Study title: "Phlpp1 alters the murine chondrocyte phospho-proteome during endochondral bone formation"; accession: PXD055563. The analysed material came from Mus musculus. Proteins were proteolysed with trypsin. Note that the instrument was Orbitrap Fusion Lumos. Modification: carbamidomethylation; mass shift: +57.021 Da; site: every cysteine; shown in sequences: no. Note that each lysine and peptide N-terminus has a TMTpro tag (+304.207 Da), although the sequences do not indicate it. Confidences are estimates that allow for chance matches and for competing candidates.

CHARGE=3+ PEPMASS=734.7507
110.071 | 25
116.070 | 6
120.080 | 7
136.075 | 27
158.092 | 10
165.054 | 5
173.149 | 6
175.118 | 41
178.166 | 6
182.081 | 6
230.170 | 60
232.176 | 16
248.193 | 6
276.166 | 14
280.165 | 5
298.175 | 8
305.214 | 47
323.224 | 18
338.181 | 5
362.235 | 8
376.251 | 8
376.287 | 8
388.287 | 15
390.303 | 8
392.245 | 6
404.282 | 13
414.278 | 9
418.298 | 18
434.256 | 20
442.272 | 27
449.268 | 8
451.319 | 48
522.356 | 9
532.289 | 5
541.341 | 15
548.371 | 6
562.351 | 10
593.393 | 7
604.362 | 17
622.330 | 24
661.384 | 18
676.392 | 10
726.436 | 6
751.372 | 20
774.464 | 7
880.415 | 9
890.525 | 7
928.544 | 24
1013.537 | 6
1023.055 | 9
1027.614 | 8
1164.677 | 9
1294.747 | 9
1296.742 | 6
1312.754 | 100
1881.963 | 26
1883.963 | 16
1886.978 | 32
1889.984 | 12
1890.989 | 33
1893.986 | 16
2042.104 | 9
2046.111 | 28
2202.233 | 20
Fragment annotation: imm Y (136.075), y1-17 (158.092), y1 (175.118), cleaved tag (305.214), y2 (338.181), b1 (362.235), b2 (449.268), b3 (562.351), y5 (622.330), b4 (676.392), b8^2+ (726.436), y6 (751.372), y7 (880.415), b6 (890.525), precursor (2202.233)
Proposed peptide: GSLNTLKEEGNLYR
Reliability: 99%
Alternative assignments: none in contention
Mods: only the fixed ones; Elemental formula: C84[13C]14H162N22[15N]4O30; Calculated mass: 2201.2301 Da; Cleavages seen: 10 of 13; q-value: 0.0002; From protein: Protein misato homolog 1 (Msto1, Q2YDW2); Neutral mass: 2201.230 Da; Residues the ladder does not order: T5-L6, G10-L12